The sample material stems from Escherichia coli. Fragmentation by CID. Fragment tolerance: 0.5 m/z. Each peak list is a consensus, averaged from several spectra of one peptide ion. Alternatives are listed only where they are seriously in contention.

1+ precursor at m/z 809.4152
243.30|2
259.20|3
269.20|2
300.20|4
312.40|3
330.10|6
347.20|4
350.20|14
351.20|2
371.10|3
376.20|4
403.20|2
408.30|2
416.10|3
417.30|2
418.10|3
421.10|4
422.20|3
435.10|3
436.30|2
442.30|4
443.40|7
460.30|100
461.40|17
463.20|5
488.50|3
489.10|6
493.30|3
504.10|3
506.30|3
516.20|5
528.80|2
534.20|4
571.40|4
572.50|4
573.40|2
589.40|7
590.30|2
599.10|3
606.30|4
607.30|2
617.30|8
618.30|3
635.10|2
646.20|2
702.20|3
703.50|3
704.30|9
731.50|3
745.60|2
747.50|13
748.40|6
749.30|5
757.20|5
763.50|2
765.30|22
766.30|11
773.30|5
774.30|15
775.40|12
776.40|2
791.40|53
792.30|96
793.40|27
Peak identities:
  460.30 y4
  350.20 b3
  617.30 b6-H2O
  791.40 parent-H2O
  792.30 parent-NH3
  351.20 b3 iso1
  461.40 y4 iso1
  618.30 b6-H2O iso1
Plausible peptides:
1. YGEIATR | 0.90
2. GYEALTR | 0.10
Formula: C35H56N10O12
Calculated mass: 808.4079 Da
Cleavages seen: 1 of 6
Protein match: Oligopeptidase A (prlC, P27298)
Protein's organism: Escherichia coli